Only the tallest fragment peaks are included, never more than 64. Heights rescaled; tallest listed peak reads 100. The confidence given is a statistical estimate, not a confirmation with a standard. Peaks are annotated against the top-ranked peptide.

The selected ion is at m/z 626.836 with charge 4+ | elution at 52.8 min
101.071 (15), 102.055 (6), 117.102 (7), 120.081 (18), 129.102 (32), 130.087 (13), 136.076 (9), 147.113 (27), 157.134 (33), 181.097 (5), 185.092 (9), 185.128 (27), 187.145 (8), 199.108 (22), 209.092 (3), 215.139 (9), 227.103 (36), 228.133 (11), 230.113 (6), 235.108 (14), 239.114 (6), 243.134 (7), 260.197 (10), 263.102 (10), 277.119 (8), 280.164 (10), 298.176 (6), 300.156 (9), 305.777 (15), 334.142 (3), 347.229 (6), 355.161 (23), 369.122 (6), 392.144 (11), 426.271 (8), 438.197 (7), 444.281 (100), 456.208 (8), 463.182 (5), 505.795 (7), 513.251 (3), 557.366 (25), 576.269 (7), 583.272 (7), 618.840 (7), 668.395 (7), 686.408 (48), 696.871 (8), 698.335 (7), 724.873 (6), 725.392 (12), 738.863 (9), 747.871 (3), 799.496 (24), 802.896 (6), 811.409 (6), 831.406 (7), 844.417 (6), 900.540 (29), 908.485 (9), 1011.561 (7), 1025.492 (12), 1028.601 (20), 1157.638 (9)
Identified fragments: 147.11 y1; 260.20 y2; 347.23 y3; 444.28 y4; 557.37 y5; 686.41 y6; 799.50 y7; 900.54 y8; 1028.60 y9; 908.49 y16^2; 185.13 b2; 300.16 b3; 576.27 b5; 129.10 y1-H2O; 130.09 y1-NH3; 426.27 y4-H2O; 668.40 y6-H2O; 505.80 y9-H2O^2; 157.13 a2; 181.10 int(PT-H2O); 185.09 int(PS); 187.15 int(TI-CO); 199.11 int(PT); 215.14 int(TI); 230.11 int(QT); 235.11 int(DF-CO); 243.13 int(EL); 263.10 int(DF); 277.12 int(FE); 280.16 int(IPS-H2O); 298.18 int(IPS); 334.14 int(ADF); 392.14 int(DFE); 463.18 int(ADFE); 101.07 immonium Q; 102.06 immonium E; 120.08 immonium F
Likeliest peptide: IADFELPTIIVPEQTIEIPSIK, carrying a calcium ion in place of two protons (+37.947 Da) at an undetermined site
Reliability: good
Observed mass: 2503.315 Da

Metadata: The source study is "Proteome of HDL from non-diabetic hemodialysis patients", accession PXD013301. The specimen is from Homo sapiens. The study characterises the protein composition of HDL particles isolated from plasma of non-diabetic hemodialysis patients and compares it with HDL from healthy potential kidney donors. Label-free quantification identifies HDL proteins that are more or less abundant in hemodialysis patients. Conditions of this sample: material: HDL from plasma; clinical group: hemodialysis, non-diabetic. Digestion protease: trypsin. Spectrometer: Q Exactive.